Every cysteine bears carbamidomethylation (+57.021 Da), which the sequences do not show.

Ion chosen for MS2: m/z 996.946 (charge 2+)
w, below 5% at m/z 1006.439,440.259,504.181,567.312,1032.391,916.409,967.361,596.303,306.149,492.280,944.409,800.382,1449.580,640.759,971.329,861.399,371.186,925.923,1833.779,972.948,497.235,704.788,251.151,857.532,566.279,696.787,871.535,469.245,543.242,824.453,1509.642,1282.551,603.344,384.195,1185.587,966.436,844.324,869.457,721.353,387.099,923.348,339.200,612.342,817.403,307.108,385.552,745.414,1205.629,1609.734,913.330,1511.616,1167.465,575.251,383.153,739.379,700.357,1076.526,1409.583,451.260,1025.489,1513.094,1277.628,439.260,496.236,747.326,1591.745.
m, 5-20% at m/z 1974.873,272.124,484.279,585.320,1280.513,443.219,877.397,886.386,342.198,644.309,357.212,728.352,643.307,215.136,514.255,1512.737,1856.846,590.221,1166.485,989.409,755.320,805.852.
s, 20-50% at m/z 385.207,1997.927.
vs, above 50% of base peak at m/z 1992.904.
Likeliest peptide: AAELVTQNCEAYEAHMR (prob. 99%)
Molecular formula: C82H129N25O29S2; Protein: Selenocysteine lyase (SCLY, Q96I15); Residues the ladder does not order: A11-Y12, H15-R17
Interpreted peaks:
- b3, 272.124
- a4, 357.212
- b4, 385.207
- y3, 443.219
- b5, 484.279
- y4-NH3, 497.235
- y4, 514.255
- b6-H2O, 567.312
- b6, 585.320
- y10++, 640.759
- y5, 643.307
- y11++, 704.788
- y12++, 755.320
- y14++, 861.399
- y7, 877.397
- y15++, 925.923
- y8-NH3, 989.409
- y8, 1006.439
- y9, 1166.485
- y10, 1280.513
- y12, 1509.642
- y15-NH3, 1833.779

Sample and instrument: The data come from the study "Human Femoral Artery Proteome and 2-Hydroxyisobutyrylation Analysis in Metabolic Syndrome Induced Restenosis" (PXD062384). The analysed material came from Homo sapiens. The protein sample was treated with trypsin for digestion. What were the spectra measured on? timsTOF Pro. The software merged each recognised isotope cluster into one peak at charge 1.